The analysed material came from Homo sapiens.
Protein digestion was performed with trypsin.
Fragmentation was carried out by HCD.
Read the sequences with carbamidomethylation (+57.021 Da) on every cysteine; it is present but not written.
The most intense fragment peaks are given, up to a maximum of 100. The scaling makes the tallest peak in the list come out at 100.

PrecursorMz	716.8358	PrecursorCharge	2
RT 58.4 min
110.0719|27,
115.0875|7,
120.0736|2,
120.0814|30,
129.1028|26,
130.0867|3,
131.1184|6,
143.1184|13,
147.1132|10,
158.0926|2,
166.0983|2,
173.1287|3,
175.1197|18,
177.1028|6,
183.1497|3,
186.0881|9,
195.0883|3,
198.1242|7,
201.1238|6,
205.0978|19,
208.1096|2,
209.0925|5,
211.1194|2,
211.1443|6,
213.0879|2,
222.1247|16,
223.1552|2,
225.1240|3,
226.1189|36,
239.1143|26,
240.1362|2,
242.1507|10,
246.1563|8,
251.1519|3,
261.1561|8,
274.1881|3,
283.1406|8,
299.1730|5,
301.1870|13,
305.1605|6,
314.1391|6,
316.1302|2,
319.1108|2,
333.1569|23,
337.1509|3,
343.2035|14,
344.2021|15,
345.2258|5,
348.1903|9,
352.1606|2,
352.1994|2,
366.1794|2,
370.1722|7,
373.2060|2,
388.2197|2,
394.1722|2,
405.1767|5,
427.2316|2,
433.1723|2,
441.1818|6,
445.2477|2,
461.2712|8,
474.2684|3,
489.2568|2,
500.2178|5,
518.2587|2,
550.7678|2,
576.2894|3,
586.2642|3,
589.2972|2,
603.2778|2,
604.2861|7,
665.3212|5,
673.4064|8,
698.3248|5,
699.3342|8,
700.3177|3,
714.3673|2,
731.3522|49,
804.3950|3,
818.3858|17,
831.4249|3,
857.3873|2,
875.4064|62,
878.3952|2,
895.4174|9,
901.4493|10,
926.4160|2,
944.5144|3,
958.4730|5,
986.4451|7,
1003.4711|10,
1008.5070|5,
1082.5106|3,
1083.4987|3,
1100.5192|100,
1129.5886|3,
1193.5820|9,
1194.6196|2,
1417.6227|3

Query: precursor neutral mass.
Applying (m/z − 1.00728) × 2 yields 1431.657 Da.

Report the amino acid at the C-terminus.
R = arginine.

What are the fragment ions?
- y1 +R, 175.1197
- y2 +A, 246.1563
- y3 +V, 345.2258
- y4 +E, 474.2684
- y6 +PC, 731.3522
- y6++, 366.1794
- y7 +S, 818.3858
- y8 +G, 875.4064
- y9 +Q, 1003.4711
- y10 +P, 1100.5192
- y10++, 550.7678
- b2 +FG, 205.0978
- b3 +Q, 333.1569
- y1-NH3, 158.0926
- y9-NH3, 986.4451
- y10-H2O, 1082.5106
- y10-NH3, 1083.4987
- b3-NH3, 316.1302
- a2, 177.1028
- a3, 305.1605
- GQ internal, 186.0881
- QP-CO internal, 198.1242
- QP internal, 226.1189
- GQP internal, 283.1406
- PQGS internal, 370.1722
- F immonium, 120.0814

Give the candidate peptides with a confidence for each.
FGQPQGSPCEVAR (very high, 99%)

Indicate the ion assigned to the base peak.
Ion y10 is the peak at m/z 1100.5192: the last 10 residues (PQGSPCEVAR), charge 1+.